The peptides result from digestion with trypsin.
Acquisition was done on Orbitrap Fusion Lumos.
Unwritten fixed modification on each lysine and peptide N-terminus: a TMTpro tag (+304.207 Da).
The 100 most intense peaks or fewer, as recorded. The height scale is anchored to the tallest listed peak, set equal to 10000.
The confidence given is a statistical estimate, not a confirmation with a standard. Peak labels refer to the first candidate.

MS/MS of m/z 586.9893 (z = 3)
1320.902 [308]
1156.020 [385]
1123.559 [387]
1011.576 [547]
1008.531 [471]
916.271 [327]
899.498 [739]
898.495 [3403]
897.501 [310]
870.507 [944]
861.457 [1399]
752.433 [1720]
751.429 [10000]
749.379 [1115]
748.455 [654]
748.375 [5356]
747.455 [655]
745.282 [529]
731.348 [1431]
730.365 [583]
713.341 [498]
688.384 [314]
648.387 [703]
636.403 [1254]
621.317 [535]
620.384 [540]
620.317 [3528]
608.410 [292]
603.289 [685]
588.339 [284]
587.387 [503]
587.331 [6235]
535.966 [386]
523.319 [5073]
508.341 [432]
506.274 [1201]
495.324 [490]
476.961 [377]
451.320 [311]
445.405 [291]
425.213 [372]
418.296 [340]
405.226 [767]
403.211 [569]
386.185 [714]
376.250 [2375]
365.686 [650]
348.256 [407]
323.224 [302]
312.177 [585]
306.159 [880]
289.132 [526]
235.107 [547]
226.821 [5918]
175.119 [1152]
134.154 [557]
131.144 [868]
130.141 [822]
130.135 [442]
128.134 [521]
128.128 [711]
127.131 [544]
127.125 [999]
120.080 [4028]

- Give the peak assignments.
  175.12  y1 +R
306.16  y2 +M
405.23  y3 +V
506.27  y4 +T
620.32  y5 +N
748.38  y6 +Q
861.46  y7 +L
1008.53  y8 +F
1123.56  y9 +D
376.25  b1 +A
523.32  b2 +F
636.40  b3 +I
751.43  b4 +D
898.50  b5 +F
1011.58  b6 +L
289.13  y2-17
603.29  y5-17
730.37  y6-18
731.35  y6-17
365.69  y6-18^2
348.26  a1
495.32  a2
608.41  a3
870.51  a5
120.08  immonium F
127.13  reporter ion
127.13  reporter ion
128.13  reporter ion
128.13  reporter ion
130.14  reporter ion
130.14  reporter ion
131.14  reporter ion
134.15  reporter ion
621.32  y5 M+1
749.38  y6 M+1
752.43  b4 M+1
899.50  b5 M+1

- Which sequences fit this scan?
    AFIDFLQNTVMR | 99%

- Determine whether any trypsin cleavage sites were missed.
  There are none.

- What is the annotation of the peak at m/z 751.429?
  m/z 751.429 is labelled b4, which refers to the first 4 residues (AFID), charge 1+.